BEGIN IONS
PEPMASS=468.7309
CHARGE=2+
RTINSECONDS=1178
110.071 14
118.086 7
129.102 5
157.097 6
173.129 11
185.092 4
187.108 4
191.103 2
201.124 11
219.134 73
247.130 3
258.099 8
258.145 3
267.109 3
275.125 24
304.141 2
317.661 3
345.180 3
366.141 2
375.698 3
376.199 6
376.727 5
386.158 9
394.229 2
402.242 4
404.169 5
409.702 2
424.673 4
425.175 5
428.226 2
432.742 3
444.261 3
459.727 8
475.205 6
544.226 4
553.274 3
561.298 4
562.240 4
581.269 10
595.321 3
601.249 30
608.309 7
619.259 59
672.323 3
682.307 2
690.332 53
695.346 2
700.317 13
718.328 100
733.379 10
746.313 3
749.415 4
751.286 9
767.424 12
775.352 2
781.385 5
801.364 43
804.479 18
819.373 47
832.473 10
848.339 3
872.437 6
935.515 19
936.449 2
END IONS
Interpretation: HHEASGVTV
Chance of being right: 99%
Elemental formula: C39H61N13O14; Monoisotopic mass: 935.4461 Da; Error: +1.2 ppm; Intensity explained: 73%; Bonds covered: 7 of 8; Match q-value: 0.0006; Protein match: WD repeat- and FYVE domain-containing protein 4 (WDFY4, Q6ZS81); Location: 372-380; Observed mass: 935.447 Da
Identified fragments:
110.071  immonium H
118.086  y1
129.102  internal GV-CO
157.097  internal GV
201.124  y2-H2O
219.134  y2
247.130  a2
258.145  internal GVT
267.109  internal HE
275.125  b2
345.180  internal SGVT
386.158  b3-H2O
404.169  b3
425.175  internal HEAS
459.727  prec-H2O++
475.205  b4
544.226  b5-H2O
562.240  b5
601.249  b6-H2O
619.259  b6
690.332  a7
700.317  b7-H2O
718.328  b7
781.385  y8-H2O
801.364  b8-H2O
819.373  b8
936.449  prec

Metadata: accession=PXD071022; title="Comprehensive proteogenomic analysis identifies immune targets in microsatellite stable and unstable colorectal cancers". The sample analysed here came from Homo sapiens. The sample: material: primary tumor tissue (colon); clinical group: colorectal adenocarcinoma; extract: HLA class I peptides (W6/32 immunoprecipitation). These peptides were analyzed without prior protease digestion. The spectra were recorded on Orbitrap Ascend.